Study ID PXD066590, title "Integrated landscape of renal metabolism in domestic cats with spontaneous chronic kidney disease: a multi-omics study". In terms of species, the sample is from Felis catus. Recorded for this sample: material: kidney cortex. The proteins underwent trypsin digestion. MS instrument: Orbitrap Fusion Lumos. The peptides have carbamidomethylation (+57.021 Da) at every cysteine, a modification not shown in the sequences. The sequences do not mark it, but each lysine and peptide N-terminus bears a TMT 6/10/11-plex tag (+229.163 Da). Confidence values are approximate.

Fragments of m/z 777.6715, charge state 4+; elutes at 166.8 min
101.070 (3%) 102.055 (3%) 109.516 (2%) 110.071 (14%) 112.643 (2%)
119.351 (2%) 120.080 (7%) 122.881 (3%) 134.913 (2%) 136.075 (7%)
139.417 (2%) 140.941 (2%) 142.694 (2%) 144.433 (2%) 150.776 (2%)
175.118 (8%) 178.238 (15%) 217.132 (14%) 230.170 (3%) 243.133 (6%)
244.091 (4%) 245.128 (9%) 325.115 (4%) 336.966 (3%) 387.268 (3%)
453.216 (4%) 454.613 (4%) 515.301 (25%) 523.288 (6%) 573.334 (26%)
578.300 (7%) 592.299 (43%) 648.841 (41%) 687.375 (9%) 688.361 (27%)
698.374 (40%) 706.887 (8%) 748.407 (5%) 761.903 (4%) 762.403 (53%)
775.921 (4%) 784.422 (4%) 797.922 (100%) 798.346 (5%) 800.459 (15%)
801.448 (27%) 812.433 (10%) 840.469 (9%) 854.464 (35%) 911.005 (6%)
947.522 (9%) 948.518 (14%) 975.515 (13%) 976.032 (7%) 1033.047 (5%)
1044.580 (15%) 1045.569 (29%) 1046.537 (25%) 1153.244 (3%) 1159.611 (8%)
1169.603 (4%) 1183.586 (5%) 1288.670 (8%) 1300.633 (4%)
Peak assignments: [(175.118, "y1 +R"), (387.268, "y3 +VI"), (573.334, "y5 +GE"), (687.375, "y6 +N"), (800.459, "y7 +I"), (947.522, "y8 +F"), (1044.580, "y9 +P"), (515.301, "b3 +LGD"), (812.433, "b6 +PAE"), (1046.537, "b8 +YA"), (1183.586, "b9 +H"), (592.299, "b9^2"), (648.841, "b10^2 +L"), (698.374, "b11^2 +V"), (762.403, "b12^2 +Q"), (797.922, "b13^2 +A"), (854.464, "b14^2 +I"), (911.005, "b15^2 +I"), (748.407, "y13-18^2"), (784.422, "y14-17^2"), (1288.670, "y23-17^2"), (217.132, "internal-PF-28"), (243.133, "internal-IE"), (244.091, "internal-EN"), (245.128, "internal-PF"), (101.070, "imm Q"), (102.055, "imm E"), (110.071, "imm H"), (120.080, "imm F"), (136.075, "imm Y"), (230.170, "cleaved tag")]
Candidate peptides:
1. LGDPAEYAHLVQAIIENPFINGEVIR [99%]
PTMs: only the fixed ones
Intensity explained: 70%
Bond coverage: 17 of 25
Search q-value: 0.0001
Organism: Felis catus